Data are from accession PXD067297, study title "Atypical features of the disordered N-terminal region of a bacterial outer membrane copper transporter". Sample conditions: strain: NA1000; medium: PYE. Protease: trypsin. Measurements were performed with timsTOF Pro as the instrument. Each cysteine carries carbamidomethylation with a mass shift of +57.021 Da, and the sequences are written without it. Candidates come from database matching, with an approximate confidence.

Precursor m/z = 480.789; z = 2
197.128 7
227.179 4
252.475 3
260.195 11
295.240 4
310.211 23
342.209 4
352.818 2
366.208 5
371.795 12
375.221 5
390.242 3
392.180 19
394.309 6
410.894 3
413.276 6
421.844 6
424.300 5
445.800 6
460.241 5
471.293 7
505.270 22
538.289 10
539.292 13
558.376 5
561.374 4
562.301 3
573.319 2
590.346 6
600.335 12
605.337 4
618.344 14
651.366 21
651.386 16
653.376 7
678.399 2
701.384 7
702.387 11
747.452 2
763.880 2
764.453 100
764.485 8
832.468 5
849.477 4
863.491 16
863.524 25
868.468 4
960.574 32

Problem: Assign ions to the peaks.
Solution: 260.195 (y(2)); 375.221 (y(3)); 538.289 (y(4)); 651.366 (y(5)); 764.453 (y(6)); 863.524 (y(7)); 197.128 (b(2)); 310.211 (b(3)); 701.384 (b(6)); 960.574 (precursor); 392.180 (int. LYD)

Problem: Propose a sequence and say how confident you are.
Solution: PVLLYDLK
Probability: 0.99

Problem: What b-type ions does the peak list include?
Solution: b2, b3 and b6.

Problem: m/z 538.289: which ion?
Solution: m/z 538.289 is due to y(4), that is, the last 4 residues (YDLK), charge 1+.